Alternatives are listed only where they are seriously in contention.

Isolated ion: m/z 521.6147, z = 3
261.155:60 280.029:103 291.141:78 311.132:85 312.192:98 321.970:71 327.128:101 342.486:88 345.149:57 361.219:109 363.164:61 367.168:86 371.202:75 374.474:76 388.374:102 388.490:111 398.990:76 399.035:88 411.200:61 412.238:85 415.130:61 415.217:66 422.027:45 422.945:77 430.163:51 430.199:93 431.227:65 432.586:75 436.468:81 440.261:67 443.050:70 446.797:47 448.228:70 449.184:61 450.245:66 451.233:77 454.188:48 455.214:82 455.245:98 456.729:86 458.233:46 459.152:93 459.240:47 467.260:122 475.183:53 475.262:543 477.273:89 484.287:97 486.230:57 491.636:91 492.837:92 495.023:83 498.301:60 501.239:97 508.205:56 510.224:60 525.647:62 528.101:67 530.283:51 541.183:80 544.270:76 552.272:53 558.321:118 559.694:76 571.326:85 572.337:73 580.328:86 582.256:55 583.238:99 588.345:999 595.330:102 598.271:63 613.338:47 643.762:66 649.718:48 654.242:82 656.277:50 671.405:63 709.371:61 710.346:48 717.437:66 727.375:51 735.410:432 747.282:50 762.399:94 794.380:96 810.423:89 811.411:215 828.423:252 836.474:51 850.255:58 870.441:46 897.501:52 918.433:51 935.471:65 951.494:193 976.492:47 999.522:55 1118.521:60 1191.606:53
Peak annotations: y5 588.35; y4 475.26; y6 735.41; b7 828.42; y8 951.49; b4-NH3 467.26; y3 361.22; b5-NH3 595.33; b4 484.29; b7-H2O 810.42; y5-NH3 571.33; b3 371.20; b6-H2O 709.37; b6 727.38; y7 836.47; b6-NH3 710.35; y4-NH3 458.23
First choice: KQNLQDTFLNSVR 0.99
Precursor mass error: +0.6 ppm; Share of listed intensity explained: 36%; Bond coverage: 8 of 12; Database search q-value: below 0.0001; From protein: RNA-binding protein Hfq (hfq, B8GW92); Organism: Caulobacter vibrioides; Observed mass: 1561.822 Da; Residues whose order the peaks leave open: K1-N3, S11-R13

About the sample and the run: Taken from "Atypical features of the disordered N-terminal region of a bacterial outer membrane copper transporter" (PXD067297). The specimen is from Caulobacter vibrioides NA1000. Sample conditions: strain: NA1000; medium: PYE. Proteins were proteolysed with trypsin. Measurements were performed with timsTOF Pro as the instrument.